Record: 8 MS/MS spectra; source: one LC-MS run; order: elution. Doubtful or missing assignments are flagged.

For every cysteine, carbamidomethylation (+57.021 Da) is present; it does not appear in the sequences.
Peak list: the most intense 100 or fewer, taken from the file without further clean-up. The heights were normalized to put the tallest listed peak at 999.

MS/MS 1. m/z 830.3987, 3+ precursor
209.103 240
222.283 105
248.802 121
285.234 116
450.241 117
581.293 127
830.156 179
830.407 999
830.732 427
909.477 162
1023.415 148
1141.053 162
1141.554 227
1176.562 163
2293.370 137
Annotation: [(909.477, "y8"), (1141.053, "y22++"), (1176.562, "y23++ +A"), (209.103, "b2 +HA"), (450.241, "b5 +AAV"), (581.293, "b6 +M"), (1141.554, "y22++ isotope")]
Best match: HAAAVMHSESGGKTSEAFTGETKR
Probability: 60%
Runners-up: none close

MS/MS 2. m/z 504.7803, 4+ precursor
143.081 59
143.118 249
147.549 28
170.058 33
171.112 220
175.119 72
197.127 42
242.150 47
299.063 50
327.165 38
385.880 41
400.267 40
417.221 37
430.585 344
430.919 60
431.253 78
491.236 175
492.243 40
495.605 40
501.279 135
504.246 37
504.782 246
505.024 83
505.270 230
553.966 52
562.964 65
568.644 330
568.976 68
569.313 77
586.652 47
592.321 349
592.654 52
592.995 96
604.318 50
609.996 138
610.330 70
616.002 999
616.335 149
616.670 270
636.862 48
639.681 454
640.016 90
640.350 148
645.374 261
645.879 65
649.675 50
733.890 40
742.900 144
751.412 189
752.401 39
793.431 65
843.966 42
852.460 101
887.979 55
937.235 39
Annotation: [(175.119, "y1 +R"), (645.374, "y10++"), (430.585, "y10+++"), (751.412, "y12++ +PD"), (501.279, "y12+++"), (852.460, "y14++ +TT"), (568.644, "y14+++"), (887.979, "y15++ +A"), (592.321, "y15+++"), (616.002, "y16+++ +A"), (639.681, "y17+++ +A"), (171.112, "b2 +VA"), (242.150, "b3 +A"), (636.862, "y10-NH3++"), (742.900, "y12-NH3++"), (793.431, "y13-NH3++"), (143.118, "a2"), (504.782, "p++++"), (143.081, "internal AA"), (430.919, "y10+++ isotope"), (431.253, "y10+++ 2nd isotope"), (568.976, "y14+++ isotope"), (569.313, "y14+++ 2nd isotope"), (592.654, "y15+++ isotope"), (616.335, "y16+++ isotope"), (616.670, "y16+++ 2nd isotope"), (640.016, "y17+++ isotope"), (640.350, "y17+++ 2nd isotope"), (645.879, "y10++ isotope")]
Best match: VAAATTPDKPRREFTSLR
Probability: 90%
Runners-up: none close
Elemental formula: C87H146N28O27
Explained intensity: 77%

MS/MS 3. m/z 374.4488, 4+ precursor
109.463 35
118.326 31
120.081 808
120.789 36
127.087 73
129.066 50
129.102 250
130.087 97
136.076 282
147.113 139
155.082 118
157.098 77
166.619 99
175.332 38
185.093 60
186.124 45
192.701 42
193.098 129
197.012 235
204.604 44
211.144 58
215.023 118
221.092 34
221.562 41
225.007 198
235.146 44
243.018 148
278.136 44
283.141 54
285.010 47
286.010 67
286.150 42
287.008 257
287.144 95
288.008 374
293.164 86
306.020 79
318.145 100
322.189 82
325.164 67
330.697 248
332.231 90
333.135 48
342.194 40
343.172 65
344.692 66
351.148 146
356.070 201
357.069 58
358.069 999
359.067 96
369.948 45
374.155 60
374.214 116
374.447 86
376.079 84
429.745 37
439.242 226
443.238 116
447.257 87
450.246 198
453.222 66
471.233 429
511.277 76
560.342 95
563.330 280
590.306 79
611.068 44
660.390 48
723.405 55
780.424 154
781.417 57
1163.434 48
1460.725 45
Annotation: [(147.113, "y1 +K"), (332.231, "y3 +GK"), (166.619, "y3++"), (447.257, "y4 +D"), (560.342, "y5 +L"), (723.405, "y6 +Y"), (780.424, "y7 +G"), (439.242, "y8++ +P"), (293.164, "y8+++"), (286.150, "b2 +ER"), (343.172, "b3 +G"), (471.233, "b4 +Q"), (129.102, "y1-H2O"), (130.087, "y1-NH3"), (325.164, "b3-H2O"), (453.222, "b4-H2O"), (443.238, "a4"), (369.948, "p-H2O++++"), (374.447, "p++++"), (318.145, "internal PGY"), (120.081, "imm(F)"), (136.076, "imm(Y)")]
Best match: ERGQFPGYLDGKK
Probability: 99%
Runners-up: none close
Elemental formula: C67H103N19O20
Explained intensity: 37%

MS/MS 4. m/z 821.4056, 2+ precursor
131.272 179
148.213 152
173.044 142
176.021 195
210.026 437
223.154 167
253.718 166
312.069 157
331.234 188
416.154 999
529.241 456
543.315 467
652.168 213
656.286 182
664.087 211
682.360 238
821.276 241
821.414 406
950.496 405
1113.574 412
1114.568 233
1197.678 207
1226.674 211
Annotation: [(331.234, "y3 +IAK"), (543.315, "y5 +PD"), (950.496, "y9"), (1113.574, "y10 +Y"), (1226.674, "y11 +L"), (682.360, "y12++ +H"), (416.154, "b3 +YDH"), (529.241, "b4 +L"), (656.286, "b11++"), (1114.568, "y10 isotope")]
Best match: YDHLYGVNHPDIAK
Probability: 90%
Runners-up: none close
Elemental formula: C75H108N20O22
Explained intensity: 57%

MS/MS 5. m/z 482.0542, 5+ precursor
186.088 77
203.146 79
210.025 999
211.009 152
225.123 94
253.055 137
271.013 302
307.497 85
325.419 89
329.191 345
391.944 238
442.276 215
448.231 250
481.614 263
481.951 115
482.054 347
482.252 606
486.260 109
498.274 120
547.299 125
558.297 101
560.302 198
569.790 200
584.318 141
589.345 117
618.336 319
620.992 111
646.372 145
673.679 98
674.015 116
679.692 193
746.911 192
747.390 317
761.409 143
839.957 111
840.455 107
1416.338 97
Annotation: [(448.231, "y3 +SRW"), (547.299, "y4 +V"), (618.336, "y5 +A"), (746.911, "y12++"), (498.274, "y12+++"), (839.957, "y13++ +W"), (560.302, "y13+++"), (486.260, "y8-H2O++"), (225.123, "b2-NH3"), (482.054, "p^5"), (482.252, "p^5 isotope"), (840.455, "y13++ isotope")]
Best match: LQETGQAWHRPINKEAVSRW
Probability: 90%
Runners-up: none close
Elemental formula: C107H164N34O30
Explained intensity: 35%

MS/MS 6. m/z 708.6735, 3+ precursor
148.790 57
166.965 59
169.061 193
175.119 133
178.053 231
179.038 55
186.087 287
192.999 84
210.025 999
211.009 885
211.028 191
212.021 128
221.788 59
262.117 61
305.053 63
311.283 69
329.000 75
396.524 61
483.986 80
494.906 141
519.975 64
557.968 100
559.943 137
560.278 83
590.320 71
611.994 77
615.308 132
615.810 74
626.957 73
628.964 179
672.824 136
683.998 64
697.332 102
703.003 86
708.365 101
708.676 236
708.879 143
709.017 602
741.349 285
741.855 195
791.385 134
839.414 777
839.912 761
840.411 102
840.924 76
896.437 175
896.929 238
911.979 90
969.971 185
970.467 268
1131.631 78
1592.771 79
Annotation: [(175.119, "y1 +R"), (615.308, "y10++"), (672.824, "y11++ +D"), (741.349, "y12++ +H"), (839.414, "y14++ +PV"), (896.437, "y15++ +N"), (969.971, "y16++ +F"), (186.087, "b2 +GQ"), (169.061, "b2-NH3"), (703.003, "p-NH3+++"), (708.676, "p+++"), (697.332, "internal PVHDFT"), (615.810, "y10++ isotope"), (741.855, "y12++ isotope"), (839.912, "y14++ isotope"), (840.411, "y14++ 2nd isotope"), (970.467, "y16++ isotope")]
Best match: GQFNPVHDFTYAMERGVR
Probability: 90%
Runners-up: none close
Elemental formula: C94H138N28O27S
Explained intensity: 42%

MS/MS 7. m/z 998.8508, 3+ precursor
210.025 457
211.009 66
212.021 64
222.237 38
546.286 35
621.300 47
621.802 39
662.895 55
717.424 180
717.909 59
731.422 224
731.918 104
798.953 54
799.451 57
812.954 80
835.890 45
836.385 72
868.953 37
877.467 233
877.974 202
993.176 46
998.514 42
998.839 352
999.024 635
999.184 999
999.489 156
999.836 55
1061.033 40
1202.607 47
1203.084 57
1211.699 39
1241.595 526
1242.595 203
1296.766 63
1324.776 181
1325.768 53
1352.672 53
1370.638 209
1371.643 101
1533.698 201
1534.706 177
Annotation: [(1241.595, "y9"), (621.300, "y9++"), (1370.638, "y10 +E"), (1533.698, "y11 +Y"), (835.890, "y12++ +H"), (1211.699, "b11"), (1324.776, "b12 +L"), (662.895, "b12++"), (731.422, "b13++ +H"), (812.954, "b14++ +Y"), (877.467, "b15++ +E"), (868.953, "b15-NH3++"), (993.176, "p-NH3+++"), (621.802, "y9++ isotope"), (731.918, "b13++ isotope"), (836.385, "y12++ isotope"), (877.974, "b15++ isotope"), (1242.595, "y9 isotope"), (1325.768, "b12 isotope"), (1371.643, "y10 isotope"), (1534.706, "y11 isotope")]
Best match: YKGIPRPAITNLHYEPEWNYTLYR
Probability: 60%
Runners-up: none close

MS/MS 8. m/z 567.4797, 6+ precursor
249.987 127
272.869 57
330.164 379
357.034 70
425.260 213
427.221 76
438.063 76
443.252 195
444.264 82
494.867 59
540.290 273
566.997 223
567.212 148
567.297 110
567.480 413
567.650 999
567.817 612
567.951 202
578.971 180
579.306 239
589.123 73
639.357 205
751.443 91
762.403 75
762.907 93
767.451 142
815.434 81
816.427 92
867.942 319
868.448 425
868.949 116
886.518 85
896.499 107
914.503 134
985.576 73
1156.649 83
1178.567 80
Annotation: [(425.260, "y3 +IHR"), (540.290, "y4 +D"), (639.357, "y5 +V"), (767.451, "y6 +K"), (896.499, "y7 +E"), (1156.649, "y9 +FL"), (762.403, "y12++ +HET"), (867.942, "y14++ +PN"), (578.971, "y14+++"), (330.164, "b3 +SEI"), (443.252, "b4 +L"), (567.480, "p^6"), (567.650, "p^6 isotope"), (567.817, "p^6 2nd isotope"), (579.306, "y14+++ isotope"), (762.907, "y12++ isotope"), (868.448, "y14++ isotope"), (868.949, "y14++ 2nd isotope")]
Best match: SEILPLVIRPPTSYVPNHETFLEKVDIHR
Probability: 90%
Runners-up: none close
Elemental formula: C156H247N41O44
Explained intensity: 72%

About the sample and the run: The study's record names Leishmania tarentolae and Trypanosoma cruzi cruzi. Cryo-EM study of mitoribosomes purified from the kinetoplastid parasites Leishmania tarentolae and Trypanosoma cruzi. Proteomics of the purified mitoribosome samples identifies their protein composition. The two species are analysed separately, without a treatment comparison. enzyme=trypsin. Tandem mass spectra were obtained on Q Exactive.